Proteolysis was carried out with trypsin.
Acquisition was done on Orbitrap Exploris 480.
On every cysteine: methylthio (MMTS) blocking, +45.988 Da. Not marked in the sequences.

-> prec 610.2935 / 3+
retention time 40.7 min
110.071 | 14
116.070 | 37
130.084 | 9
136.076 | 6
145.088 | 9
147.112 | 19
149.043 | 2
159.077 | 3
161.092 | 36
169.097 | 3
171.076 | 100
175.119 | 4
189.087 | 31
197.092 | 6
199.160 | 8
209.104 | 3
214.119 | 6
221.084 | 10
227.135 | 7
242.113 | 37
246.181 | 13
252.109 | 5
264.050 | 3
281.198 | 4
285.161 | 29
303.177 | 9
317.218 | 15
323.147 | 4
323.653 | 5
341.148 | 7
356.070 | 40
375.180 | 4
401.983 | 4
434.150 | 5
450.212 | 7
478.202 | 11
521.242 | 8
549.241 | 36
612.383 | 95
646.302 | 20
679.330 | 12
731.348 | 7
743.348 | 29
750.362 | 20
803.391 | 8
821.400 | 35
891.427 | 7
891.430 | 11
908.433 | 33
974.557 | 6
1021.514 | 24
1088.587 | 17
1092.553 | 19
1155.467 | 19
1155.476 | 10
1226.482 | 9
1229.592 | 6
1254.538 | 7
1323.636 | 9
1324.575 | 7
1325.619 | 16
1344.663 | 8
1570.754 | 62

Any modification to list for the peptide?
Modifications to report: none.

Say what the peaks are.
147.112 y1, 246.181 y2, 317.218 y3, 679.330 y6, 750.362 y7, 821.400 y8, 908.433 y9, 1021.514 y10, 1092.553 y11, 189.087 b2, 171.076 b2-H2O, 242.113 b3-H2O, 161.092 a2, 159.077 SA internal, 169.097 AP internal, 209.104 HA internal, 214.119 NV internal, 252.109 NH internal, 323.147 NHA internal, 341.148 PEN internal, 434.150 ACNV internal, 478.202 PENH internal, 549.241 PENHA internal, 110.071 immonium H

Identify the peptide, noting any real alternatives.
STAPENHALSAACNVAVK
Conf.: 99%

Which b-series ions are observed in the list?
b2.

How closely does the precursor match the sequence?
Computed m/z 610.2942, giving -1.1 ppm error.